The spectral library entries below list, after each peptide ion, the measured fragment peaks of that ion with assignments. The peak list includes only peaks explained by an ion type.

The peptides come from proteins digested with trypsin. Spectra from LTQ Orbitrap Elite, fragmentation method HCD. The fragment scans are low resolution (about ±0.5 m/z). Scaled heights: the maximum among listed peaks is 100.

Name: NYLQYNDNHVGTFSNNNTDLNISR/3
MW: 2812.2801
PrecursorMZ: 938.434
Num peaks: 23
250.2 93 a2
262.2 12 y2
278.1 61 b2
391.2 53 b3
392.2 13 b3 iso1
489.3 13 y4
519.3 9 b4
584.4 13 y5-H2O
602.4 20 y5
717.4 13 y6
818.4 15 y7 or b14-H2O²⁺
846.4 8 y22³⁺
895.2 14 y16²⁺
952.3 17 y17²⁺
1009.7 13 y18²⁺
1046.6 9 y9
1066.8 42 y19²⁺
1148.4 100 y20²⁺
1212.4 69 y21²⁺
1247.7 16 y11
1269.0 83 y22²⁺
1552.9 20 y14
1554.1 8 y14 iso1
Confidence: high

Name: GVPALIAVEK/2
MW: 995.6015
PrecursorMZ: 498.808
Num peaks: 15
129.1 19 a2 or y1-H2O
147.1 4 y1
157.1 5 b2
276.2 2 y2
375.2 2 y3
420.9 100 y8²⁺
446.3 6 y4
559.4 7 y5
560.3 2 y5 iso1
672.4 16 y6
673.5 5 y6 iso1
743.5 14 y7
744.5 5 y7 iso1
840.6 13 y8
841.6 5 y8 iso1
Confidence: high